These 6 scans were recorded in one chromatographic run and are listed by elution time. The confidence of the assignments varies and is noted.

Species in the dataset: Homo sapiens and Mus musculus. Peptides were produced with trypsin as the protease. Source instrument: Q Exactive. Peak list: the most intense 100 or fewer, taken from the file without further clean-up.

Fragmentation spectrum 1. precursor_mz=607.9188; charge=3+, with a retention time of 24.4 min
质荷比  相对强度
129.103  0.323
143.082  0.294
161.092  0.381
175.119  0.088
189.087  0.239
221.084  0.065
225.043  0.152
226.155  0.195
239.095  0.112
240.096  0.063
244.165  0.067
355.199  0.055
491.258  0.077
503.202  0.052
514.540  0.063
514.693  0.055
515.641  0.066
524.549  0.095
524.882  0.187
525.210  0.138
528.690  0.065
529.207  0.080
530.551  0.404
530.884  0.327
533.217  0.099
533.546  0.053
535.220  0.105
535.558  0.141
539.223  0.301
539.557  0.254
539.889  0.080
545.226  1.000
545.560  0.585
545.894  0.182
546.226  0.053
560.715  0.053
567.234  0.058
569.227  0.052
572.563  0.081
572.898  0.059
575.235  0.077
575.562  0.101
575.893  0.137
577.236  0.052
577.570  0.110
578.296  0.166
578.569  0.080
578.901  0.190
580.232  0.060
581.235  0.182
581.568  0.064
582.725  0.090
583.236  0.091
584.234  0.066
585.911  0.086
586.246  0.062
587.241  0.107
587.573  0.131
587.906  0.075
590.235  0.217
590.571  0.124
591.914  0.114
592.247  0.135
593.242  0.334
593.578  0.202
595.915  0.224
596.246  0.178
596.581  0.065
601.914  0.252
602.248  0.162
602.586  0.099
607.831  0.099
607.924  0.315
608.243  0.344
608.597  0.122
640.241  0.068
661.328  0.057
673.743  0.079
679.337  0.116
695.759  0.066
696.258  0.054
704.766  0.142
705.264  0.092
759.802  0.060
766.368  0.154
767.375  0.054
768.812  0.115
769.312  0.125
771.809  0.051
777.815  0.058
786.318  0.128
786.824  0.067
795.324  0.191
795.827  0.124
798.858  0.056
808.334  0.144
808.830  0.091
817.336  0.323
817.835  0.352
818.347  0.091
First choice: STPKEDDSSASTSQSTR and a calcium ion in place of two protons (+37.947 Da), position not fixed by the fragments, 90%
Taxon: Homo sapiens
Precursor neutral mass: 1820.735 Da
Matched peaks:
ion	m/z
a_2	161.092
y_1	175.119
b_2	189.087
internal-PKE	355.199
y_4	491.258
b_10^2+	528.690
y_15^3+	545.226
y_15^3+ 13C	545.560
y_15^3+ 13C2	545.894
y_15^3+ 13C3	546.226
y_5	578.296
y_11^2+	582.725
parent-H2O^3+	601.914
parent-H2O^3+ 13C	602.248
parent-H2O^3+ 13C2	602.586
parent^3+	607.924
y_12^2+	640.241
y_6-H2O	661.328
y_6	679.337
y_13-H2O^2+	695.759
y_13-H2O^2+ 13C	696.258
y_13^2+	704.766
y_13^2+ 13C	705.264
y_14-H2O^2+	759.802
y_7	766.368
y_7 13C	767.375
y_14^2+	768.812
y_14^2+ 13C	769.312
y_15-H2O^2+	808.334
y_15-H2O^2+ 13C	808.830
y_15^2+	817.336
y_15^2+ 13C	817.835

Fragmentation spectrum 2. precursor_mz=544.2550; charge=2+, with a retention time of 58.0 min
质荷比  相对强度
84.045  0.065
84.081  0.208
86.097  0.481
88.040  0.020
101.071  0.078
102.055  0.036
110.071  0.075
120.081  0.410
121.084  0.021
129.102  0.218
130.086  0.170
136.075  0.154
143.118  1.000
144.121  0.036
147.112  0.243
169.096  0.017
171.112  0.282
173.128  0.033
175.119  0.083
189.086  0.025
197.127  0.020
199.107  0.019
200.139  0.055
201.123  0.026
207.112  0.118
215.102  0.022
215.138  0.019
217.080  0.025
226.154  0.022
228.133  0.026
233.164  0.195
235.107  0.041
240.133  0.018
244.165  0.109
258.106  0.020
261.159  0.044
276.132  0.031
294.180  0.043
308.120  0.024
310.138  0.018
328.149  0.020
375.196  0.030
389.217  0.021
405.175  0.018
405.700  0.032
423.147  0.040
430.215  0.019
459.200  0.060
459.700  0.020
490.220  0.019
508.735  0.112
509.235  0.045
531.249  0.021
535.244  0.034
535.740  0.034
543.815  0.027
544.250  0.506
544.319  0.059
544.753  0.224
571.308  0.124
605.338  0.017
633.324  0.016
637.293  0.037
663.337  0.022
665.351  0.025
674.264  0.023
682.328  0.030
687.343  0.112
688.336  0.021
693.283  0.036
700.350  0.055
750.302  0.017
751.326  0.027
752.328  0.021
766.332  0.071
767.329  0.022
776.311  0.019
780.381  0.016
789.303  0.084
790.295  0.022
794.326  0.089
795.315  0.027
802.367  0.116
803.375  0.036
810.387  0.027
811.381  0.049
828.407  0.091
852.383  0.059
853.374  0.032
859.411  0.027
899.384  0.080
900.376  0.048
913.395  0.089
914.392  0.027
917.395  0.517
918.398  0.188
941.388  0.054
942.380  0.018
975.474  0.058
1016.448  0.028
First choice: AVDDGVNTFK and a sodium ion in place of a proton (+21.982 Da), position not fixed by the fragments, 90%
Precursor neutral mass: 1086.495 Da
Matched peaks:
ion	m/z
immonium K-NH3	84.081
immonium D	88.040
immonium F	120.081
immonium F 13C	121.084
y_1-H2O	129.102
y_1-NH3	130.086
a_2	143.118
a_2 13C	144.121
y_1	147.112
b_2	171.112
internal-VD	215.102
y_2	294.180
b_4	423.147
y_8^2+	459.200
y_8^2+ 13C	459.700
y_9^2+	508.735
y_9^2+ 13C	509.235
parent-H2O^2+	535.244
parent-NH3^2+	535.740
parent^2+	544.250
parent^2+ 13C	544.753
b_7	693.283
a_8	766.332
a_8 13C	767.329
b_8-H2O	776.311
b_8	794.326
y_7	802.367
y_7 13C	803.375
y_8-H2O	899.384
y_8-NH3	900.376
a_9	913.395
a_9 13C	914.392
y_8	917.395
y_8 13C	918.398
b_9	941.388

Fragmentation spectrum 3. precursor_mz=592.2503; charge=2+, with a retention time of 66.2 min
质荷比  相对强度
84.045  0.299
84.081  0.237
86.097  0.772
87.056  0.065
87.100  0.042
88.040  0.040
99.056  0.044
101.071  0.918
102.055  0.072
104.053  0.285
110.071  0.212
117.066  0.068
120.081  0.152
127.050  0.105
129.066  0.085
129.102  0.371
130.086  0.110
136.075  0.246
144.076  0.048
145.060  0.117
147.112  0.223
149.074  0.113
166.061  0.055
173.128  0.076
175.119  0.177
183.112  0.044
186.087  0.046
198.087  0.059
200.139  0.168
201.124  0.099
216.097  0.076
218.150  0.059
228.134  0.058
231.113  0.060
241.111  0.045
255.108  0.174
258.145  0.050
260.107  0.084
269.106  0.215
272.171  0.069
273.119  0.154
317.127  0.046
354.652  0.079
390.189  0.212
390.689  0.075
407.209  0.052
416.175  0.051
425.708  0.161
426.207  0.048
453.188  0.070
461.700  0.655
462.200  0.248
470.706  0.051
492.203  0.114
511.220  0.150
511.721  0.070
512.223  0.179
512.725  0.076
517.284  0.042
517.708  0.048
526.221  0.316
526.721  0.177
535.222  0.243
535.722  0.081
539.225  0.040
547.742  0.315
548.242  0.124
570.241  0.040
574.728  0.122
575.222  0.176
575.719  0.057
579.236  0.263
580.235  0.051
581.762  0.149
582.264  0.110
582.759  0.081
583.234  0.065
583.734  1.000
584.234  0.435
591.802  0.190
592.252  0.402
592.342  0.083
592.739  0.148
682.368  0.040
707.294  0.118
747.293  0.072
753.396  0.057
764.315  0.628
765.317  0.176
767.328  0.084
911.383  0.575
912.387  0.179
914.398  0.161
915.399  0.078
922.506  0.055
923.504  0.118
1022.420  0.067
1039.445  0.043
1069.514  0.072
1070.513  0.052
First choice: no peptide assigned
Precursor neutral mass: 1182.486 Da

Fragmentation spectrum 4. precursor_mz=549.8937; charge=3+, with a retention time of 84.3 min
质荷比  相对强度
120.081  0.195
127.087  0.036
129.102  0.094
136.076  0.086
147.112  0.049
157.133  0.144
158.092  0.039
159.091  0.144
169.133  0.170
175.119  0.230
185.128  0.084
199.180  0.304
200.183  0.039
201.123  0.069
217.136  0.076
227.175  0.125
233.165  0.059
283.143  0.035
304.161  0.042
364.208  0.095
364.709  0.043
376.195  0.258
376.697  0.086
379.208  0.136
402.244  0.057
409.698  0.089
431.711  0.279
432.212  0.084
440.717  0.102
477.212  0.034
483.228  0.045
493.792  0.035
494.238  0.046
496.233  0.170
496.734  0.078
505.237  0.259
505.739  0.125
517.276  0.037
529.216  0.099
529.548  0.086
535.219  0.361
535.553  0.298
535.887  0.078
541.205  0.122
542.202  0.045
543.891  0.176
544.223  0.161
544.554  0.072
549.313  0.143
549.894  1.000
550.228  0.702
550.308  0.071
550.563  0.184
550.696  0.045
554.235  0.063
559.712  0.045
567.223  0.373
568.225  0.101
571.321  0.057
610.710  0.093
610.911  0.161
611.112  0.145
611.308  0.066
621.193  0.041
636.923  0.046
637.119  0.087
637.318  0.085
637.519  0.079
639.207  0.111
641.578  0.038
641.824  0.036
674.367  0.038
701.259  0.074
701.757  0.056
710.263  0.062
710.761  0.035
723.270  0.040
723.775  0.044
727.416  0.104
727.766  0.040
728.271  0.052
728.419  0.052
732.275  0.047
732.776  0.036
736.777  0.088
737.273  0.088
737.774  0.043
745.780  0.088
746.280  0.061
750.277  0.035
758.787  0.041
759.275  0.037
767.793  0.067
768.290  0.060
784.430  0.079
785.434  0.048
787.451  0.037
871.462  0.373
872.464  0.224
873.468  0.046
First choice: IAWDDEETRDGFR + a calcium ion in place of two protons (+37.947 Da) (site open), 90%
Precursor neutral mass: 1646.659 Da
Matched peaks:
ion	m/z
immonium F	120.081
a_2	157.133
y_1-NH3	158.092
immonium W	159.091
y_1	175.119
b_2	185.128
y_6^2+	376.195
y_6^2+ 13C	376.697
y_3	379.208
y_7-H2O^2+	431.711
y_7-H2O^2+ 13C	432.212
y_7^2+	440.717
y_4-NH3	477.212
y_4	494.238
y_8-H2O^2+	496.233
y_8-H2O^2+ 13C	496.734
y_8^2+	505.237
y_8^2+ 13C	505.739
parent-H2O^3+	543.891
parent-H2O^3+ 13C	544.223
parent-H2O^3+ 13C2	544.554
parent^3+	549.894
parent^3+ 13C	550.228
parent^3+ 13C2	550.563
b_5-H2O	621.193
b_5	639.207
y_11-H2O^2+	723.270
y_11-H2O^2+ 13C	723.775
b_12-H2O^2+	728.271
y_11^2+	732.275
y_11^2+ 13C	732.776
y_12-H2O^2+	758.787
y_12-NH3^2+	759.275
y_12^2+	767.793
y_12^2+ 13C	768.290

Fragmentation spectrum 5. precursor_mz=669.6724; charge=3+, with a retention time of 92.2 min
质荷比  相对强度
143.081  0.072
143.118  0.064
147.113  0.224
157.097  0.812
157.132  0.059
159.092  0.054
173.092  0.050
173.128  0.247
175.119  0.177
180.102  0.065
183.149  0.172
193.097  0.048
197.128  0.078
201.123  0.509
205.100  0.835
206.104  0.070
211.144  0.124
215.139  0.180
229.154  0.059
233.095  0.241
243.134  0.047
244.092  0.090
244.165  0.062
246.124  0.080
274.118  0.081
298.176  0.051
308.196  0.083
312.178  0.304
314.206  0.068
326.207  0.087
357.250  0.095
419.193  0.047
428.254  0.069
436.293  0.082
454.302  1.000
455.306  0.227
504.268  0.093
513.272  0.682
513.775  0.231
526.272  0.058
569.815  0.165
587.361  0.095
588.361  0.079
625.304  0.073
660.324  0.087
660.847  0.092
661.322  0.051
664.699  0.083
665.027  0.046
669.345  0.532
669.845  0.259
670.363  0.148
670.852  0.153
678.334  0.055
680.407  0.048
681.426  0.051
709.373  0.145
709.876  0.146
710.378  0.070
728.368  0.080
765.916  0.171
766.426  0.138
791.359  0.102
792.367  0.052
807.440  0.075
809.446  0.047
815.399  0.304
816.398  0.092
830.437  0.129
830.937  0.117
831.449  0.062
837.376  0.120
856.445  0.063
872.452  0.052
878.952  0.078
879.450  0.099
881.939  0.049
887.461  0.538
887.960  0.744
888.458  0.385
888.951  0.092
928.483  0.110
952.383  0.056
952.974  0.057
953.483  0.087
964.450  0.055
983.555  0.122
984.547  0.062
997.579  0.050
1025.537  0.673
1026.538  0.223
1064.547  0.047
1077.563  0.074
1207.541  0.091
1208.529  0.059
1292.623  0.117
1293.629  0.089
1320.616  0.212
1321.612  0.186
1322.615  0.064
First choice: TMNEIYRN[Deamidated]GSSANIPPLK selected as M+1, 70%
Precursor neutral mass: 2005.995 Da (M+1 peak)
Matched peaks:
ion	m/z
y_1	147.113
a_2	205.100
a_2 13C	206.104
b_2	233.095
internal-IPP	308.196
y_3	357.250
y_4-H2O	436.293
y_4	454.302
y_4 13C	455.306
y_6	681.426
y_13^2+	709.373
y_13^2+ 13C	709.876
y_13^2+ 13C2	710.378
y_14^2+	765.916
y_15^2+	830.437
y_15^2+ 13C	830.937
y_16-NH3^2+	878.952
y_16-NH3^2+ 13C	879.450
y_16^2+	887.461
y_16^2+ 13C	887.960
y_16^2+ 13C2	888.458
y_17^2+	952.974
y_17^2+ 13C	953.483
y_10	983.555

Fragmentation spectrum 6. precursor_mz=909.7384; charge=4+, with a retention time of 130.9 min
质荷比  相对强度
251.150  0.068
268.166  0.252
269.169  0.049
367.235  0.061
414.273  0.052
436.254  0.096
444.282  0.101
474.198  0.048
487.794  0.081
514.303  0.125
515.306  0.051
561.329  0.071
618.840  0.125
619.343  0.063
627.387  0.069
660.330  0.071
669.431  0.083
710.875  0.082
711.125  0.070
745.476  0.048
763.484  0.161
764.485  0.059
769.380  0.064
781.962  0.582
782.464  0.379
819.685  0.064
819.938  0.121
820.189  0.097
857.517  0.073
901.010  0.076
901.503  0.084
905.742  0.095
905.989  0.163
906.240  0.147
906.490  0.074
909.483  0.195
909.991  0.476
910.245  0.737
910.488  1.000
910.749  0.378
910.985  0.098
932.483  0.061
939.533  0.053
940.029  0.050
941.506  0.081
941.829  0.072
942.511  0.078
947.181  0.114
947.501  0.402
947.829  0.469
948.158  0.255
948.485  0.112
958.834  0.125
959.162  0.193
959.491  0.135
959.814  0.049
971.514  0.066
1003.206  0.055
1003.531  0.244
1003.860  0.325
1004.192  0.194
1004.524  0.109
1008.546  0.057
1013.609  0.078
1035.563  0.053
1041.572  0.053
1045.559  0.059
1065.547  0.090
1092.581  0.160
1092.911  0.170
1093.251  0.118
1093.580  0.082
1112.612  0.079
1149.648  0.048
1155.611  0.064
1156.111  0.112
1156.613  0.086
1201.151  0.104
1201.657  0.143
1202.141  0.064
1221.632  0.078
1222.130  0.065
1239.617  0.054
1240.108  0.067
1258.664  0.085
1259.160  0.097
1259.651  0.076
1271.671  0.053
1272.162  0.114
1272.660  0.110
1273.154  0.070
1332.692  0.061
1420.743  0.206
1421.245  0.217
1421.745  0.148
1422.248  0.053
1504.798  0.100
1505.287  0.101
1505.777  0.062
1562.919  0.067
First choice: VFIPGLPAPSLTMSN[Deamidated]TMPRPSTPLDGVSTPKPLSK selected as M+1, 90%
Chemical formula: C163H268N40O49S2
Taxon: Homo sapiens
Precursor neutral mass: 3634.924 Da (M+1 peak)
Matched peaks:
ion	m/z
internal-IPG	268.166
internal-IPG 13C	269.169
y_4	444.282
b_5	514.303
b_5 13C	515.306
b_6	627.387
y_6	669.431
y_32^4+	819.685
y_32^4+ 13C	819.938
y_32^4+ 13C2	820.189
y_8	857.517
y_27^3+	947.501
y_27^3+ 13C	947.829
y_27^3+ 13C2	948.158
y_27^3+ 13C3	948.485
y_29^3+	1003.531
y_29^3+ 13C	1003.860
y_29^3+ 13C2	1004.192
y_29^3+ 13C3	1004.524
y_10	1013.609
y_32^3+	1092.581
y_32^3+ 13C	1092.911
y_32^3+ 13C2	1093.251
y_32^3+ 13C3	1093.580
y_21^2+	1112.612
y_22^2+	1156.111
y_22^2+ 13C	1156.613
y_23^2+	1221.632
y_23^2+ 13C	1222.130
y_24^2+	1272.162
y_24^2+ 13C	1272.660
y_24^2+ 13C2	1273.154
y_27^2+	1420.743
y_27^2+ 13C	1421.245
y_27^2+ 13C2	1421.745
y_27^2+ 13C3	1422.248
y_29^2+	1504.798
y_29^2+ 13C	1505.287
y_29^2+ 13C2	1505.777